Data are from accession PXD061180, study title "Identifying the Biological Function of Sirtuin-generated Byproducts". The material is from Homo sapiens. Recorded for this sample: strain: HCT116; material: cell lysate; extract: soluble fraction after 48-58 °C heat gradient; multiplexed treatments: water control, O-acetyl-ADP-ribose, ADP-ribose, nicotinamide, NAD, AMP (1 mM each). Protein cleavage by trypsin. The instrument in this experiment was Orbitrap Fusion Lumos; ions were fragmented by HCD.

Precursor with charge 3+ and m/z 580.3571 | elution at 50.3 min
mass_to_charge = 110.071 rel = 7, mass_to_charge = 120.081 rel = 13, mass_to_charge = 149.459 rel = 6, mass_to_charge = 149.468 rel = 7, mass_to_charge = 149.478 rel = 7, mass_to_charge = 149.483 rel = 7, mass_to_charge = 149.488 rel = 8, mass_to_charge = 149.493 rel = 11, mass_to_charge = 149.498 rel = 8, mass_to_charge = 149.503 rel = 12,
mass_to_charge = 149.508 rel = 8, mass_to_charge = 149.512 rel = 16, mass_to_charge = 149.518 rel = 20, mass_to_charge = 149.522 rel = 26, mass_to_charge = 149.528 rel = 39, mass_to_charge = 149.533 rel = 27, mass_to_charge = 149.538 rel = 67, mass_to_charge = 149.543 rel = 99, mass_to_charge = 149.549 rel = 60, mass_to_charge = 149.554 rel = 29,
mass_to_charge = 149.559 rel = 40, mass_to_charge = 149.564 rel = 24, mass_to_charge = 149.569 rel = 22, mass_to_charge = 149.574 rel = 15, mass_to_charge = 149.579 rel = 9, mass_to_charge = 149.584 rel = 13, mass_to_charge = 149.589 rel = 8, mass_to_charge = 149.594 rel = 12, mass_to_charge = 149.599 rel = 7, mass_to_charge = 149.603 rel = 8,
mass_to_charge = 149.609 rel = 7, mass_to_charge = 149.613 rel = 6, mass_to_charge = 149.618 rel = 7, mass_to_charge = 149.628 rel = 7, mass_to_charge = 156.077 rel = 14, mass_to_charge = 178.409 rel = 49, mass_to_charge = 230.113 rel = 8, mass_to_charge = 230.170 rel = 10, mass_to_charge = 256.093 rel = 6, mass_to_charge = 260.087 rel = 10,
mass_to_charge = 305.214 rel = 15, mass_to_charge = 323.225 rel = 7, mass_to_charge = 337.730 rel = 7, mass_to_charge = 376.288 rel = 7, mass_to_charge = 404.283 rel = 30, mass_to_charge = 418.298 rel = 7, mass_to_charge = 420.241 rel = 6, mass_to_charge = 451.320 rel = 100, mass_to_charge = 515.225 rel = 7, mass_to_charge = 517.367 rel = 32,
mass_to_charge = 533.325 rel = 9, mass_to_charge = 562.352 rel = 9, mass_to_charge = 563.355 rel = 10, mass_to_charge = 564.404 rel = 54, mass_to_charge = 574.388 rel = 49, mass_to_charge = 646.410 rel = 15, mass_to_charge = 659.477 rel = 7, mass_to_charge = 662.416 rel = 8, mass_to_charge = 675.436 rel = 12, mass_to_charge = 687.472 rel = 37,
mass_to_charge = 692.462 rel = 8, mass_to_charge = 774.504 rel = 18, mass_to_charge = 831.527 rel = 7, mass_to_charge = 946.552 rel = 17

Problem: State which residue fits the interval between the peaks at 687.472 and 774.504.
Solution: Difference 87.032, in line with serine (S) (residue mass 87.032).

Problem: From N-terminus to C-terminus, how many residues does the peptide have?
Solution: Residues: 11.

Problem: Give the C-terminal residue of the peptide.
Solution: Lysine, written K.

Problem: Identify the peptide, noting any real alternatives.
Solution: [TMTpro]-VIGLSGDTQLK[TMTpro]
Confidence in the match: 99%
Runners-up: n/a

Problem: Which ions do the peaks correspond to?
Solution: 451.320 -> y1, 564.404 -> y2, 692.462 -> y3, 404.283 -> b1, 517.367 -> b2, 574.388 -> b3, 687.472 -> b4, 774.504 -> b5, 831.527 -> b6, 946.552 -> b7, 675.436 -> y3-NH3, 376.288 -> a1, 659.477 -> a4, 260.087 -> int(SGD), 305.214 -> tag ion